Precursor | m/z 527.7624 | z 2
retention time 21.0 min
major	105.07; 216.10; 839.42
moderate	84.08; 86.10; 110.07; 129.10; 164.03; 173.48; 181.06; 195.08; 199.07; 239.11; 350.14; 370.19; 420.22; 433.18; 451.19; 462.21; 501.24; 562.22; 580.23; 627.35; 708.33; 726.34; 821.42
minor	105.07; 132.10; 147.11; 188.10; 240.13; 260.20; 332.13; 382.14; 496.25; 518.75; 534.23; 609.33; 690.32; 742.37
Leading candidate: SQPDHTEKL
Estimated confidence: confident, 99%
Mods: none; Chemical formula: C44H71N13O17; Intensity explained: 62%; Backbone bonds with an ion: 5 of 8; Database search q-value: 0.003; Precursor neutral mass: 1053.510 Da
Fragment annotation: 84.08 is imm. K-NH3, 86.10 is imm. L/I, 110.07 is imm. H, 132.10 is y1, 188.10 is a2, 199.07 is b2-NH3, 216.10 is b2, 239.11 is int. HT, 260.20 is y2, 350.14 is int. PDH, 420.22 is y7 2+, 451.19 is int. PDHT, 462.21 is b8 2+, 496.25 is int. HTEK, 518.75 is prec-H2O 2+, 580.23 is int. PDHTE, 609.33 is y5-H2O, 627.35 is y5, 708.33 is int. PDHTEK, 742.37 is y6, 821.42 is y7-H2O, 839.42 is y7

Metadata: The sample was taken from Homo sapiens. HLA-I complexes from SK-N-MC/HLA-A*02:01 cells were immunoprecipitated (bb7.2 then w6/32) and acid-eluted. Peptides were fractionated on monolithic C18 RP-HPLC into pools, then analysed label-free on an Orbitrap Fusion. Sample details: run type: fraction series; strain: SK-N-MC expressing HLA-A*02:01; material: cells; health: Ewing sarcoma; treatment: interferon gamma; dose: 100 IU/mL; time: 24 h; extract: HLA class I peptides (bb7.2 immunoprecipitation); fraction: 9. The spectra come from peptides that were not subjected to protease digestion. Instrument: Orbitrap Fusion (fragmentation by HCD).